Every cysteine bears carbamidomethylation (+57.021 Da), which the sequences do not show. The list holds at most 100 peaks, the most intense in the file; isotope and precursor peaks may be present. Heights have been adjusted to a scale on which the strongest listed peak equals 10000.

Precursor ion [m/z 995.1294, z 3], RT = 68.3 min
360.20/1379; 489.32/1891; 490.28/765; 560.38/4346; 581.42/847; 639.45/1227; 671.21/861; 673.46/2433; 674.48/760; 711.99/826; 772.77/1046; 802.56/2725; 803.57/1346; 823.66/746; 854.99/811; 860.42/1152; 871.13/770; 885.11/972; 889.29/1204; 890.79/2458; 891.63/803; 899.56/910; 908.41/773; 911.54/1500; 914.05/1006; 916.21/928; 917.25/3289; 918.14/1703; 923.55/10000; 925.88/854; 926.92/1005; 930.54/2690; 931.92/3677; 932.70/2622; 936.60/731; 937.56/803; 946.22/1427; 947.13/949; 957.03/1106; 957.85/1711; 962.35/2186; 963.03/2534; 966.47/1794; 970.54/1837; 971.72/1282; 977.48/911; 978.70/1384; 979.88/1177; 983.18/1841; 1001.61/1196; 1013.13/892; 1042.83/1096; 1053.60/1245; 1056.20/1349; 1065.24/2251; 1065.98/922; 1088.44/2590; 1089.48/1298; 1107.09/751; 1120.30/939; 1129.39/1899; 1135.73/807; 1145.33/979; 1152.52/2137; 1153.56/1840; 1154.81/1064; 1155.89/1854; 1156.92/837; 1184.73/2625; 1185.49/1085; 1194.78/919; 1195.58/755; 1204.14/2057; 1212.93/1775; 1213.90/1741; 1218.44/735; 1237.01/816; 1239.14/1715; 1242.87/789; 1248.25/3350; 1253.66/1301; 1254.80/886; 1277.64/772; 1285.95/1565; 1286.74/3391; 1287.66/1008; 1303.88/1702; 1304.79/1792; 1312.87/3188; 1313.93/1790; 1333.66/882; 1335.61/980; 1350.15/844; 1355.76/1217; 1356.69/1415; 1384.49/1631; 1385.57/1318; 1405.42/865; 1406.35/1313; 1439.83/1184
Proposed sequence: SEPVSVQKPTVTSVCS(+79.97)ESAQELAEGQR 45%; else SEPVSVQKPTVTSVCSES(+79.97)AQELAEGQR 30%; else SEPVSVQKPTVTS(+79.97)VCSESAQELAEGQR 20%
The fragments leave the site open.
What each peak is (top candidate): 360.20 y3, 489.32 y4, 490.28 y4 iso1, 560.38 y5, 671.21 b13(2+), 673.46 y6, 674.48 y6 iso1, 802.56 y7, 803.57 y7 iso1, 899.56 b17-H3PO4(2+), 923.55 y25(3+), 930.54 y8, 978.70 b19-H3PO4(2+), 1001.61 y9, 1053.60 b10, 1065.24 y19(2+), 1107.09 b21-H3PO4(2+), 1242.87 y22(2+), 1248.25 b23(2+), 1253.66 b12, 1254.80 b12 iso1, 1312.87 b24(2+), 1405.42 b26(2+), 1439.83 b14

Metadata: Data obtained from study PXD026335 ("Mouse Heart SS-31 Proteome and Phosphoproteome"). Taxon: Mus musculus. The protease here was trypsin. The peptide ions were fragmented by CID. MS2 resolution: low (0.5 m/z tolerance).